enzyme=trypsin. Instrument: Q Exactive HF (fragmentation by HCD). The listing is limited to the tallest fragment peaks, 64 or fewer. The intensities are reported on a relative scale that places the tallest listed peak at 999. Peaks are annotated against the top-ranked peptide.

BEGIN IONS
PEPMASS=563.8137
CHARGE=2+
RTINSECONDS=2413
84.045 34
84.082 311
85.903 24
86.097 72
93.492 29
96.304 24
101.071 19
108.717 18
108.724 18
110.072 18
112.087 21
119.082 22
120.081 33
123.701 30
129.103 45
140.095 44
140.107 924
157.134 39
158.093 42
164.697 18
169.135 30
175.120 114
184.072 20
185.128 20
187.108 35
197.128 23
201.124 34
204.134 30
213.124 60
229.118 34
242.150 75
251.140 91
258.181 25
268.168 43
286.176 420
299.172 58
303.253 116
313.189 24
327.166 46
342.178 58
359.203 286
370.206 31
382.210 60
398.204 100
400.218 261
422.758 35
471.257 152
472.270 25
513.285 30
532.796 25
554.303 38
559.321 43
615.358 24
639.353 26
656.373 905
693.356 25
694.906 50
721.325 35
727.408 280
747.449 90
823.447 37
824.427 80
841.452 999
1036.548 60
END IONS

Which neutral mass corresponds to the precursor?
1125.613 Da [(m/z − 1.00728) × 2].

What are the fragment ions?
{"y(1)": 175.120, "y(3)": 359.203, "y(5)": 559.321, "y(6)": 656.373, "y(7)": 727.408, "y(8)": 841.452, "y(9)++": 513.285, "b(2)": 286.176, "b(3)": 400.218, "b(4)": 471.257, "y(1)-NH3": 158.093, "y(3)-NH3": 342.178, "y(6)-NH3": 639.353, "y(8)-H2O": 823.447, "y(8)-NH3": 824.427, "b(2)-H2O": 268.168, "b(3)-H2O": 382.210, "a(2)": 258.181, "internal SL": 201.124, "internal K(+56.03)N": 299.172, "internal K(+56.03)NA": 370.206, "imm. L/I": 86.097, "imm. R-NH3": 112.087}

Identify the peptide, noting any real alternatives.
TK(+56.03)NAPSLPSR
Probability correct: 90%